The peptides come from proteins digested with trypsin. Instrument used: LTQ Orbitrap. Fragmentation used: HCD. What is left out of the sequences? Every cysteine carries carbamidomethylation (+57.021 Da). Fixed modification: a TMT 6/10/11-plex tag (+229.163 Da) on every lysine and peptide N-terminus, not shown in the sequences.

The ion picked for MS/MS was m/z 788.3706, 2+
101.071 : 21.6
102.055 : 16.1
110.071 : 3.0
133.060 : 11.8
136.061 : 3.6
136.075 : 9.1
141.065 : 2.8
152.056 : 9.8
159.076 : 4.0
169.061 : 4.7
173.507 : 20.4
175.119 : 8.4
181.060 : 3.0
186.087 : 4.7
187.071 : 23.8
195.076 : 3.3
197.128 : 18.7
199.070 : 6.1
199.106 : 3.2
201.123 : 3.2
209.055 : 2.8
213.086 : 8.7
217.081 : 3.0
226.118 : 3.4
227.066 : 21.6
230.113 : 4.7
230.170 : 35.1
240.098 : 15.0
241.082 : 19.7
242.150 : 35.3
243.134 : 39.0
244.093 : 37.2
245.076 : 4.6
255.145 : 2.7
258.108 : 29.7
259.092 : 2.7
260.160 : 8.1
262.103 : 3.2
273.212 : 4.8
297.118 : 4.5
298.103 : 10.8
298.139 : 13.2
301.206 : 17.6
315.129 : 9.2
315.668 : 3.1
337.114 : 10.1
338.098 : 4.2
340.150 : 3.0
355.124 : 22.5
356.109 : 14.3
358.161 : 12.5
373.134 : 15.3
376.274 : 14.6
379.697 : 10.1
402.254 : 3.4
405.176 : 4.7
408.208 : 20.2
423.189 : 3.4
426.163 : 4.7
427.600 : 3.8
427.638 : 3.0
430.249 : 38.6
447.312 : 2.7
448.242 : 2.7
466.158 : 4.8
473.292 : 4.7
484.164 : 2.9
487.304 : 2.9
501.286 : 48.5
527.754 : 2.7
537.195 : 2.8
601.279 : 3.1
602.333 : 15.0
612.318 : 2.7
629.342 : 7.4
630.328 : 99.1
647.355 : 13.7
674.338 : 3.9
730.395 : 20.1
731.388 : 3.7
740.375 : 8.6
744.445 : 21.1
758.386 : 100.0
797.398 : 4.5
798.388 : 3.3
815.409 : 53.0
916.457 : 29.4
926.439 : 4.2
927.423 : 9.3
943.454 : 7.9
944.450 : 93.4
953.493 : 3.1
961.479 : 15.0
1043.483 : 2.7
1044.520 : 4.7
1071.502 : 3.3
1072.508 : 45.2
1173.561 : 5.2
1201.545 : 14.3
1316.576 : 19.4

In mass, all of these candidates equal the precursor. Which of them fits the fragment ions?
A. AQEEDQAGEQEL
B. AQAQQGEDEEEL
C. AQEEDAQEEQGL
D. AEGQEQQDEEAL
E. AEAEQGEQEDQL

(E)
For the b and y ions, the match counts are 1 for A, 1 for B, 1 for C, 2 for D and 11 for E.

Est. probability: 99%
Assignments: 758.386 is b5; 630.328 is b4; 944.450 is b7; 815.409 is b6; 501.286 is b3; 1072.508 is b8; 243.134 is y2-NH3; 430.249 is b2; 244.093 is DQ internal; 242.150 is y2-H2O; 230.170 is whole tag; 258.108 is EQ internal; 916.457 is a7; 187.071 is GE internal; 355.124 is QED-H2O internal; 227.066 is ED-H2O internal; 101.071 is imm Q; 730.395 is a5; 1316.576 is b10; 301.206 is b1; 102.055 is imm E; 373.134 is QED internal; 240.098 is EQ-H2O internal; 602.333 is a4; 1201.545 is b9; 358.161 is y3-NH3; 927.423 is b7-NH3; 315.129 is EQG internal; 740.375 is b5-H2O; 260.160 is y2; 1173.561 is a9; 273.212 is a1; 186.087 is QG internal; 169.061 is GE-H2O internal; 1044.520 is a8; 230.113 is EQ-CO internal; 473.292 is a3; 245.076 is ED internal; 297.118 is EQG-H2O internal; 797.398 is b6-H2O; 926.439 is b7-H2O; 159.076 is GE-CO internal; 402.254 is a2; 798.388 is b6-NH3; 217.081 is ED-CO internal; 612.318 is b4-H2O